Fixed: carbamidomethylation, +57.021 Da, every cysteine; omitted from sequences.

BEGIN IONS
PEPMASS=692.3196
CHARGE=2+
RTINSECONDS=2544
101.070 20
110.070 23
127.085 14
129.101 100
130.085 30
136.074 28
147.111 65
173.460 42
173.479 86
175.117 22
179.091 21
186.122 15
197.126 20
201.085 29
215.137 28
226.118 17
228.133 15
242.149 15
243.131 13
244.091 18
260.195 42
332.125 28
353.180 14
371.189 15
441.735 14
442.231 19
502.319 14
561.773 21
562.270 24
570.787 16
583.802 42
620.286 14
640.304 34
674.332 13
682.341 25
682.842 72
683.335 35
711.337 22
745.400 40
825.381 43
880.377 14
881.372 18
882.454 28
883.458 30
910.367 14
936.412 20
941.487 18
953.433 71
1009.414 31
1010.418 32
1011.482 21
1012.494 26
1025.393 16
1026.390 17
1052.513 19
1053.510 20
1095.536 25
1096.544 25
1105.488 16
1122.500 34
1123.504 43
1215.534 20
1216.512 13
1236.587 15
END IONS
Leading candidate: EAMVQNASSFSGR (confidence 99%)
Modifications: none
Mass error: -0.2 ppm
Share of listed intensity explained: 20%
Backbone bonds with an ion: 7 of 12
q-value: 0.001
Protein's organism: Labeo rohita
Neutral mass: 1382.625 Da
Peak identities: 101.070 is immonium Q | 175.117 is y1 | 201.085 is b2 | 332.125 is b3 | 640.304 is y6 | 711.337 is y7 | 825.381 is y8 | 936.412 is y9-NH3 | 953.433 is y9 | 1052.513 is y10 | 1053.510 is y10 M+1 | 1236.587 is y12-H2O

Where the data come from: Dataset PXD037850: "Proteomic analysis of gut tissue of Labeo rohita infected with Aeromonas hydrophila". Source organism: Labeo rohita. Conditions of this sample: material: intestine tissue; treatment: vehicle (PBS injection); time: 48 hours post infection. Cleavage enzyme: trypsin. Spectra from Orbitrap Fusion, fragmentation method HCD.